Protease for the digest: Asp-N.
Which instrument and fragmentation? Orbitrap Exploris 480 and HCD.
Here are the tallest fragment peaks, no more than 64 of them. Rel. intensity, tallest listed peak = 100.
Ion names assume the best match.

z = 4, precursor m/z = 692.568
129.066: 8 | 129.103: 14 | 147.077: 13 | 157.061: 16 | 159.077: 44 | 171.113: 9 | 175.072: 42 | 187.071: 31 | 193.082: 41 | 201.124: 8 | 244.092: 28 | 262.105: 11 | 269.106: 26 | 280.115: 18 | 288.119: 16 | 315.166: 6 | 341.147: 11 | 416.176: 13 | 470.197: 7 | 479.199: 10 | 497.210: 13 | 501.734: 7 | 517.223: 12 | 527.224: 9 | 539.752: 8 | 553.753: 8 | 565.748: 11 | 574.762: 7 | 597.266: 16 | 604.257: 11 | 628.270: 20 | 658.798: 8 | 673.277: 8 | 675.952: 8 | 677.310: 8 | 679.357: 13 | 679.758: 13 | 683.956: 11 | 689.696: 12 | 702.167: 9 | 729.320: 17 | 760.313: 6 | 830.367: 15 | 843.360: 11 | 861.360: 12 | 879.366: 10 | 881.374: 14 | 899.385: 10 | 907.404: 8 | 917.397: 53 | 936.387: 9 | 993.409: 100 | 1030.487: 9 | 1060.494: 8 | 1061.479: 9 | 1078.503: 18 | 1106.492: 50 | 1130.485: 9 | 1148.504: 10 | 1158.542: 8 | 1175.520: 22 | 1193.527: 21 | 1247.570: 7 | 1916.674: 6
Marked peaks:
470.20	y4
527.22	y5
628.27	y6
729.32	y7
830.37	y8
917.40	y9
1030.49	y10
1158.54	y12
187.07	b2
288.12	b3
907.40	b10
1061.48	b12
1148.50	b13
574.76	b13++
1247.57	b14
899.39	y9-H2O
341.15	b4-H2O
1130.49	b13-H2O
565.75	b13-H2O++
658.80	b15-H2O++
159.08	a2
244.09	int SSS-H2O
262.11	int SSS
Top hit: DATAEGHPAGPGSVSSSTGAISTTTGHQEG (fairly confident)
PTMs: none
Calculated mass: 2766.2329 Da
Matched intensity: 35%
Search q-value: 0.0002
Measured neutral mass: 2766.243 Da